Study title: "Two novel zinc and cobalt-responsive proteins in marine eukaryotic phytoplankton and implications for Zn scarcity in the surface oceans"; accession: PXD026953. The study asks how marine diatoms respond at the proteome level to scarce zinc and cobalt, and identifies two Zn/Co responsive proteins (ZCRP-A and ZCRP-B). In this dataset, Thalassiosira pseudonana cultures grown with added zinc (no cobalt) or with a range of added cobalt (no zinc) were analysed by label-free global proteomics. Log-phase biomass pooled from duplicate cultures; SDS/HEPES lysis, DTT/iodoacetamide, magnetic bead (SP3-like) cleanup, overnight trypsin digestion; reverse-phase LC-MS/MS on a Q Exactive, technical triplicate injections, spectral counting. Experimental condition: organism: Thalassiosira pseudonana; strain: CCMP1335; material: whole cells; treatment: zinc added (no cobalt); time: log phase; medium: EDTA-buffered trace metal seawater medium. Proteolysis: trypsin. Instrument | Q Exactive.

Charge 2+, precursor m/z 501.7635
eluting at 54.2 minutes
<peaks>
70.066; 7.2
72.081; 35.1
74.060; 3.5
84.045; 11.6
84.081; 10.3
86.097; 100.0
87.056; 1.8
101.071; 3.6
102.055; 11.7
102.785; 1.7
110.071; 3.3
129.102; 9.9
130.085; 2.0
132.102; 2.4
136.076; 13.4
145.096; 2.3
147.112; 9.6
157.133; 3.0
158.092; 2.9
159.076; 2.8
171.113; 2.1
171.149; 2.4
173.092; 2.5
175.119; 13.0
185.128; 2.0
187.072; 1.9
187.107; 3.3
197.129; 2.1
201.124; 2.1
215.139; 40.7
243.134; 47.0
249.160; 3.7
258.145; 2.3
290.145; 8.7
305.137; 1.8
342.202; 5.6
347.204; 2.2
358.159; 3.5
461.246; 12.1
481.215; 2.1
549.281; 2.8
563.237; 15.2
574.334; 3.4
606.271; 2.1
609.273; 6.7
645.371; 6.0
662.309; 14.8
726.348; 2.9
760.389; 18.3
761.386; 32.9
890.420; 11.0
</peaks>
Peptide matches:
1. LEDAINATR: 99%
Molecular formula: C41H71N13O16; Calculated monoisotopic mass: 1001.5142 Da; Error: -1.7 ppm; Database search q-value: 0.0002
Identified fragments: 86.097 = imm L/I | 243.134 = b(2)+ | 215.139 = a(2)+ | 760.389 = y(7)+ | 175.119 = y(1)+ | 461.246 = y(4)+ | 102.055 = imm E | 84.045 = imm E-H2O | 645.371 = y(6)+ | 74.060 = imm T | 358.159 = b(3)+ | 574.334 = y(5)+ | 157.133 = int. AI-CO | 158.092 = y(1)-NH3+ | 159.076 = int. DA-CO | 173.092 = int. AT | 145.096 = int. AT-CO | 347.204 = y(3)+ | 185.128 = int. AI | 187.072 = int. DA | 87.056 = imm N